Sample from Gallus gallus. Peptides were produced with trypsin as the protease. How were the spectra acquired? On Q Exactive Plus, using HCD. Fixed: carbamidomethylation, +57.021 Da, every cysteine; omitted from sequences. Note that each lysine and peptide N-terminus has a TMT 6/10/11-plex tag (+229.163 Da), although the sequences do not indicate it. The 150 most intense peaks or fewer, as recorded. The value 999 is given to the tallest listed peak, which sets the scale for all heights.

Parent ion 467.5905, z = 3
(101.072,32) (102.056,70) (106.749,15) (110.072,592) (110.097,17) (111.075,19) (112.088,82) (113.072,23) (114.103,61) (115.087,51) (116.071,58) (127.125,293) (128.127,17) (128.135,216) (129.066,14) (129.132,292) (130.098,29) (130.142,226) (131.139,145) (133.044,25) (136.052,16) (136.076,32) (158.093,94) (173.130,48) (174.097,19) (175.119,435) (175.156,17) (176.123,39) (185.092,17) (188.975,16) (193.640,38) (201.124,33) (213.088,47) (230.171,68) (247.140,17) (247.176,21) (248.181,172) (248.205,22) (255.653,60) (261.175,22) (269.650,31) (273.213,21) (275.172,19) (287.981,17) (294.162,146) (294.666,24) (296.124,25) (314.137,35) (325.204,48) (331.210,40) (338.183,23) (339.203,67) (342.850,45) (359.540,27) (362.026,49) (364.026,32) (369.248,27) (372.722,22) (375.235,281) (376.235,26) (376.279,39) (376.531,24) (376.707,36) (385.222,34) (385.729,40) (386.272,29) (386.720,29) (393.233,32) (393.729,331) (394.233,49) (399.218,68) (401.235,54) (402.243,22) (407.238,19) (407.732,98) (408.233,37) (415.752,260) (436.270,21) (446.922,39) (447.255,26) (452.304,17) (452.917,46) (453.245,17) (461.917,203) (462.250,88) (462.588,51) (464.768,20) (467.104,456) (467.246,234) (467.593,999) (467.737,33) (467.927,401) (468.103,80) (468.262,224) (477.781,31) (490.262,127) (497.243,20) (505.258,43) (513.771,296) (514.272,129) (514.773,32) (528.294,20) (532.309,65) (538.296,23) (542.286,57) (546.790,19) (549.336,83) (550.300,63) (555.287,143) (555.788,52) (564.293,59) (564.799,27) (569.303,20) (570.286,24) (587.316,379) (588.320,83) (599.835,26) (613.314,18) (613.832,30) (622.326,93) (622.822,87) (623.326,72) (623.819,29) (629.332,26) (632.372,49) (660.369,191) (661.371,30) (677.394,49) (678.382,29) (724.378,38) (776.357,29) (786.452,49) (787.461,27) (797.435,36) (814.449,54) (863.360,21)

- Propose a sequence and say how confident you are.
  RYQHPDTVR (confidence 99%)

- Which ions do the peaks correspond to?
  101.072 = Q immonium | 110.072 = H immonium | 111.075 = H immonium isotope | 112.088 = R-NH3 immonium | 127.125 = reporter ion | 128.127 = reporter ion | 128.135 = reporter ion | 129.132 = reporter ion | 130.142 = reporter ion | 131.139 = reporter ion | 136.076 = Y immonium | 158.093 = y1-NH3 | 173.130 = TV-CO internal | 175.119 = y1 | 176.123 = y1 isotope | 185.092 = PD-CO internal | 193.640 = b1²⁺ | 201.124 = TV internal | 213.088 = PD internal | 230.171 = whole tag | 275.172 = b2²⁺ | 294.162 = y5²⁺ | 294.666 = y5²⁺ isotope | 296.124 = PDT-H2O internal | 314.137 = PDT internal | 339.203 = b3²⁺ | 375.235 = y3 | 376.235 = y3 isotope | 386.272 = b1 | 399.218 = b4-NH3²⁺ | 407.732 = b4²⁺ | 408.233 = b4²⁺ isotope | 461.917 = p-NH3³⁺ | 462.250 = p-NH3³⁺ isotope | 462.588 = p-NH3³⁺ 2nd isotope | 467.593 = p³⁺ | 467.927 = p³⁺ isotope | 468.262 = p³⁺ 2nd isotope | 490.262 = y4 | 505.258 = b6-NH3²⁺ | 513.771 = b6²⁺ | 514.272 = b6²⁺ isotope | 514.773 = b6²⁺ 2nd isotope | 532.309 = b2-NH3 | 549.336 = b2 | 555.287 = b7-H2O²⁺ | 555.788 = b7-H2O²⁺ isotope | 564.293 = b7²⁺ | 564.799 = b7²⁺ isotope | 569.303 = y5-H2O | 570.286 = y5-NH3 | 587.316 = y5 | 588.320 = y5 isotope | 613.832 = b8²⁺ | 660.369 = b3-NH3 | 661.371 = b3-NH3 isotope | 677.394 = b3 | 724.378 = y6 | 797.435 = b4-NH3 | 814.449 = b4

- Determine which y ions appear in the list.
  y1, y3, y4, y5 and y6.

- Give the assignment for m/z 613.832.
  The peak at m/z 613.832 is b8²⁺: the first 8 residues (RYQHPDTV), charge 2+.